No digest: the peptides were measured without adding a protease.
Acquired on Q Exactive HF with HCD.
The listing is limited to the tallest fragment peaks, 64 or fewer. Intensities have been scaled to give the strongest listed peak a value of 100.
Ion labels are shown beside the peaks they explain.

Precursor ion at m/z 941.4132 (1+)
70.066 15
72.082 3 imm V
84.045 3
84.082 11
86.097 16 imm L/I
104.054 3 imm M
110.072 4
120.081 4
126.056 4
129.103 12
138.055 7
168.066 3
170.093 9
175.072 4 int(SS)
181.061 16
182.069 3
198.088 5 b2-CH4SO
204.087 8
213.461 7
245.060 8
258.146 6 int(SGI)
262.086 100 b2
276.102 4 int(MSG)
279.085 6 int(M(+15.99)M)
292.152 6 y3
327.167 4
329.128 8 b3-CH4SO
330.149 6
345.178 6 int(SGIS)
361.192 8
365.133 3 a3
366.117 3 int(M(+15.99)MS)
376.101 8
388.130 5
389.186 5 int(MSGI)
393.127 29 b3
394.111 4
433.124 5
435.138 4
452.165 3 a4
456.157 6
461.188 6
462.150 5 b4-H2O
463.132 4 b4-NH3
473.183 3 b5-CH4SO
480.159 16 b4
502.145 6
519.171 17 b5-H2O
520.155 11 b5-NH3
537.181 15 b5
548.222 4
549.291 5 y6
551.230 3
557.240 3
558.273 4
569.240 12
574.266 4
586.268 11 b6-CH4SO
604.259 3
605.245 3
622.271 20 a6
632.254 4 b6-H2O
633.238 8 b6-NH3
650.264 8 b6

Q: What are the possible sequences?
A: NM(+15.99)MSGISSV
How sure: 0.99

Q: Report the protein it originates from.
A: Casein kinase II subunit alpha (CSNK2A1, P68400), residues 350 to 358.

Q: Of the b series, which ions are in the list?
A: b2, b3, b4, b5 and b6.